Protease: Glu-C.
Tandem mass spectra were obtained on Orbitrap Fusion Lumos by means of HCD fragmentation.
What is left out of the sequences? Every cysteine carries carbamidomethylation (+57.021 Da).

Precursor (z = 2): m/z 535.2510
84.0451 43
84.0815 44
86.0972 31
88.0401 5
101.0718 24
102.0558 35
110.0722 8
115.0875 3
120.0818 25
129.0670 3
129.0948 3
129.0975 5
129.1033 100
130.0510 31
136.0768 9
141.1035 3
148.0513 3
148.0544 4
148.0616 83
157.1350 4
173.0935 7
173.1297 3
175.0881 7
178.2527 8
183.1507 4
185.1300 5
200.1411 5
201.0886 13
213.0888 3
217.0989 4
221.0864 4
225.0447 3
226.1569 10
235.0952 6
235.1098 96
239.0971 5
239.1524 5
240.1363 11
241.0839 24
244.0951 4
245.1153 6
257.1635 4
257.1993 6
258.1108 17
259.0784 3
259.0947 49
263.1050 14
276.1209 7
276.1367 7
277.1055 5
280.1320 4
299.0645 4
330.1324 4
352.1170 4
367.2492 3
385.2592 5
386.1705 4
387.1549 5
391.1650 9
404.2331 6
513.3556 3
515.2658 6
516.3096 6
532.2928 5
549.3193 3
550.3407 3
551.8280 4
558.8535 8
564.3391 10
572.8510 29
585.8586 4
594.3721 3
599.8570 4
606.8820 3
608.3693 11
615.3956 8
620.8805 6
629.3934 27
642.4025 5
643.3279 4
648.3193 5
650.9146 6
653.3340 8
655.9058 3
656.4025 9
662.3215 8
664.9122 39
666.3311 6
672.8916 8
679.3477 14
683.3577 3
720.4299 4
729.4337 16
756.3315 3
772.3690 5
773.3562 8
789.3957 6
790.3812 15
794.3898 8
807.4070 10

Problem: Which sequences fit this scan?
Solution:
  DFQKFQQE (secure)

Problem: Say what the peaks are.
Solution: 235.1098: a(2) | 148.0616: y(1) | 259.0947: y(2)-NH3 | 84.0815: immonium K-NH3 | 84.0451: immonium E-H2O | 102.0558: immonium E | 130.0510: y(1)-H2O | 120.0818: immonium F | 101.0718: immonium Q | 258.1108: y(2)-H2O | 790.3812: y(6)-NH3 | 679.3477: y(5) | 263.1050: b(2) | 807.4070: y(6) | 391.1650: b(3) | 662.3215: y(5)-NH3 | 794.3898: b(6) | 276.1209: y(2) | 666.3311: b(5) | 789.3957: y(6)-H2O | 404.2331: int. FQK | 88.0401: a(1) | 532.2928: int. QKFQ | 387.1549: y(3)-NH3 | 648.3193: b(5)-H2O | 386.1705: y(3)-H2O

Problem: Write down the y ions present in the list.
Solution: y1, y2, y5 and y6.

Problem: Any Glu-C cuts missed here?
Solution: The peptide contains none.

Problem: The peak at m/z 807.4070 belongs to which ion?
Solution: The peak at m/z 807.4070 is the ion y(6), which here means the last 6 residues (QKFQQE), charge 1+.